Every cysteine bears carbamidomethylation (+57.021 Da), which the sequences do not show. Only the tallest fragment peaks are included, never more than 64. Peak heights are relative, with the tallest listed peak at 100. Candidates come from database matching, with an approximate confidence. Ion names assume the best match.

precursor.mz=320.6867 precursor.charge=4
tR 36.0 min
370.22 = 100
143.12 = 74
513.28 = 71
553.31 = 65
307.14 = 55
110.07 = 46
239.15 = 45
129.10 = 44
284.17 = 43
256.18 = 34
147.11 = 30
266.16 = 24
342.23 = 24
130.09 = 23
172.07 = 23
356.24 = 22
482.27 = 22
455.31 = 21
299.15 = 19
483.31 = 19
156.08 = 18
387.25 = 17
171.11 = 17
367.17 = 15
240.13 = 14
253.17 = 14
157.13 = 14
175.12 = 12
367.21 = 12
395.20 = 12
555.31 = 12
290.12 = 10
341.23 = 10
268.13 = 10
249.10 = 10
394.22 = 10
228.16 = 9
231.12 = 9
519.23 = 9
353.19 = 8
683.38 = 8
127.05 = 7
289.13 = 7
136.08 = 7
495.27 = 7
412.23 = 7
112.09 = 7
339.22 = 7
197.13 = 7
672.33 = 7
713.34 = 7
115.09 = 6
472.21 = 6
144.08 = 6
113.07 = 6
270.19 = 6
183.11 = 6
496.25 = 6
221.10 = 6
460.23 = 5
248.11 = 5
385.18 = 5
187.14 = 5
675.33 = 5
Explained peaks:
  147.11 y1 +K
  284.17 y2 +H
  412.23 y3 +Q
  513.28 y4 +T
  683.38 y6 +GI
  394.22 y10+++
  256.18 b2 +VR
  370.22 b3 +N
  483.31 b4 +I
  129.10 y1-H2O
  130.09 y1-NH3
  266.16 y2-H2O
  395.20 y3-NH3
  495.27 y4-H2O
  496.25 y4-NH3
  239.15 b2-NH3
  353.19 b3-NH3
  342.23 a3
  455.31 a4
  143.12 GI-CO internal
  144.08 NG-CO internal
  171.11 GI internal
  172.07 NG internal
  367.17 TQH internal
  110.07 immonium H
  112.09 immonium R-NH3
First choice: VRNINGITQHK, 99%
Mods: none | Elemental formula: C54H94N20O16 | Error: +1.6 ppm | Share of listed intensity explained: 60% | Bond coverage: 9 of 10 | Protein: Serrate RNA effector molecule homolog (SRRT, Q9BXP5) | Protein positions: 504-514 | Precursor neutral mass: 1278.718 Da | Order taken from the database: G6-I7

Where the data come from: The analysed material came from Homo sapiens. The proteins had been digested by trypsin. Fragmentation type: HCD.